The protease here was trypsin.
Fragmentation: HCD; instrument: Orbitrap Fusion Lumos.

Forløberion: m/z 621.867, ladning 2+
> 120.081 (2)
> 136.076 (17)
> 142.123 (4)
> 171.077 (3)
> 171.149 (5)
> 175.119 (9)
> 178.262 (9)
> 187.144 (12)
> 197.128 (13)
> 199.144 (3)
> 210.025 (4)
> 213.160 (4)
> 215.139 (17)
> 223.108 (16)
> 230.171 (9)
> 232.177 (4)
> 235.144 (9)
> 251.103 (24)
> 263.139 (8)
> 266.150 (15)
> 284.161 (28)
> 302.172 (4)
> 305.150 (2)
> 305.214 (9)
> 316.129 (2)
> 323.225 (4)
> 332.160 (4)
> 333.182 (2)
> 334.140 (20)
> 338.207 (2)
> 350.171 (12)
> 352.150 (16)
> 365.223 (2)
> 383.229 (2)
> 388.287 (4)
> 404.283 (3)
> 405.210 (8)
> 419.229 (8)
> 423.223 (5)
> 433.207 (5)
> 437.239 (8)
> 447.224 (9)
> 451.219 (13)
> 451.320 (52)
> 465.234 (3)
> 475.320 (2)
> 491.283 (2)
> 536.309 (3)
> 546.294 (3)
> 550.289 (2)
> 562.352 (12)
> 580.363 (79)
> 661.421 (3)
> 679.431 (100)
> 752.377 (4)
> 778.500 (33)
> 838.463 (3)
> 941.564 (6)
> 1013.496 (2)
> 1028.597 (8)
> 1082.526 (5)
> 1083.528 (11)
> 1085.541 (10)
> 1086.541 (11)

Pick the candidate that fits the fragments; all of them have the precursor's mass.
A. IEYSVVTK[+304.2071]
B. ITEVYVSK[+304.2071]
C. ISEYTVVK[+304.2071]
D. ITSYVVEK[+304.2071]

Result: D, ITSYVVEK[+304.2071]. b and y ion matches: 1 for A, 3 for B, 1 for C and 9 for D.

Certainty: very strong, 99%
Annotation: 136.076: imm(Y); 171.149: int VV-28; 187.144: a2; 197.128: b2-18; 199.144: int VV; 215.139: b2; 223.108: int SY-28; 235.144: int YV-28; 251.103: int SY; 263.139: int YV; 284.161: b3-18; 302.172: b3; 305.214: whole tag; 332.160: int SYV-18; 334.140: int TSY-18; 350.171: int SYV; 352.150: int TSY; 437.239: a4; 447.224: b4-18; 451.219: int TSYV; 451.320: y1; 465.234: b4; 546.294: b5-18; 562.352: y2-18; 580.363: y2; 661.421: y3-18; 679.431: y3; 778.500: y4; 941.564: y5; 1028.597: y6